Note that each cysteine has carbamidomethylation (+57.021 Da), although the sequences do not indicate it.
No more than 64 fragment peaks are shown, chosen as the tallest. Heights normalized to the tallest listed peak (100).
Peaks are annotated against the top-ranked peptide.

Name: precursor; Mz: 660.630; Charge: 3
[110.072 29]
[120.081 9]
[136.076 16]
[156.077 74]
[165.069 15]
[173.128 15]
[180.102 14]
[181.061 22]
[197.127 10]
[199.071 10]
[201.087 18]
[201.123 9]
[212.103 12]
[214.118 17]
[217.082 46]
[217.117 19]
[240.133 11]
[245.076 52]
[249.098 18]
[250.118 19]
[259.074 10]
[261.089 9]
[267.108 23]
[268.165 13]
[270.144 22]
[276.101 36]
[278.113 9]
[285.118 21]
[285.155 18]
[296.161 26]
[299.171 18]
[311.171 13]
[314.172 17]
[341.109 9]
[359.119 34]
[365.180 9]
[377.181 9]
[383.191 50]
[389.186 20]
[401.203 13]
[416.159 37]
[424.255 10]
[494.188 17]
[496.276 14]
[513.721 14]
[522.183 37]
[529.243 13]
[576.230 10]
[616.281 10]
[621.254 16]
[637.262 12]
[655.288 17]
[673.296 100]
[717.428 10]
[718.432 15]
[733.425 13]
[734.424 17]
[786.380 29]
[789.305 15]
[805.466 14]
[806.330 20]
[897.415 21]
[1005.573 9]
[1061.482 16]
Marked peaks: {"156.077": "y_1", "285.118": "y_2", "416.159": "y_3", "529.243": "y_4", "616.281": "y_5", "673.296": "y_6", "786.380": "y_7", "1061.482": "y_9", "245.076": "b_2", "359.119": "b_3", "522.183": "b_4", "621.254": "b_5", "806.330": "b_7", "267.108": "y_2-H2O", "655.288": "y_6-H2O", "897.415": "y_8-NH3", "341.109": "b_3-H2O", "789.305": "b_7-NH3", "217.082": "a_2", "494.188": "a_4", "173.128": "int(SI-CO)", "201.123": "int(SI)", "214.118": "int(VN)", "250.118": "int(NY-CO)", "261.089": "int(ME)", "276.101": "int(M[Oxidation]Q)", "278.113": "int(NY)", "285.155": "int(VNA)", "299.171": "int(NAI)", "377.181": "int(NYV)", "389.186": "int(IM[Oxidation]Q)", "110.072": "Imm-H", "136.076": "Imm-Y"}
Peptide: DENYVNAIM[Oxidation]QLGSIMEH
Confidence in the match: firm
PTMs: oxidation on M9 | Elemental formula: C83H130N22O30S2 | Theoretical neutral mass: 1978.8765 Da | Explained intensity: 64% | Bond coverage: 13 of 16 | Species: Homo sapiens | Measured neutral mass: 1978.868 Da | Order taken from the database: D1-E2, N6-A7, M9-Q10

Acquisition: The sample comes from Homo sapiens. Fragmented using HCD.